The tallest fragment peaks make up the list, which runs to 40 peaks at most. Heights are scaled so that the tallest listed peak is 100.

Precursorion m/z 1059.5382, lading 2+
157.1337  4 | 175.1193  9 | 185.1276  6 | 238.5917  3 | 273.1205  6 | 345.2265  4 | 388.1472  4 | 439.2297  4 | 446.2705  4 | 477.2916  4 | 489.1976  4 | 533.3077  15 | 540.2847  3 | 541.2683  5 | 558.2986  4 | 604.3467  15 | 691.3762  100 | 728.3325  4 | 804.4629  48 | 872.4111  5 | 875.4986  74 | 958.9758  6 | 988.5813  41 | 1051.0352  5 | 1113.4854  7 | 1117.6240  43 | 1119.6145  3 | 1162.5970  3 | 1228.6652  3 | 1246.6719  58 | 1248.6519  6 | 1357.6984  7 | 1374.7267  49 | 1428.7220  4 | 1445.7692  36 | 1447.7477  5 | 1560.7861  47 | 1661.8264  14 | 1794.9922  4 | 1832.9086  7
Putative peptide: LATGNTDAQEELAISASTGLR (99%)
Modified residues: none
Intensity explained: 94%
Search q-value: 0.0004
From protein: Phage tail protein (HWQ14_08370, A0A7H8UCV9)
Location: 319-339
Measured neutral mass: 2117.062 Da
Peak identities: y1 175.1193 | y3 345.2265 | y4 446.2705 | y5 533.3077 | y6 604.3467 | y7 691.3762 | y8 804.4629 | y9 875.4986 | y10 988.5813 | y11 1117.6240 | y12 1246.6719 | y13 1374.7267 | y14 1445.7692 | y15 1560.7861 | y16 1661.8264 | y18 1832.9086 | b2 185.1276 | b6 558.2986 | b9 872.4111 | y12-H2O 1228.6652 | y13-NH3 1357.6984 | y14-NH3 1428.7220 | y19-NH3^2 958.9758 | b5-H2O 439.2297 | b6-H2O 540.2847 | b6-NH3 541.2683 | b11-NH3 1113.4854 | a2 157.1337 | precursor-NH3^2 1051.0352 | internal TGN 273.1205 | internal GNTD 388.1472

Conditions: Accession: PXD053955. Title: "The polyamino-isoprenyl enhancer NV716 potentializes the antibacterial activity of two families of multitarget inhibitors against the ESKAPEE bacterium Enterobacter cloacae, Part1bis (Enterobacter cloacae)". The specimen is from Enterobacter cloacae. Sample conditions: strain: ATCC 23355; material: cell lysate; extract: streptavidin enrichment of click-labelled proteins. The digestion used trypsin. What were the spectra measured on? Q Exactive Plus. Peaks come from MaxQuant's processed lists, in which most multiply charged fragments are given as 1+.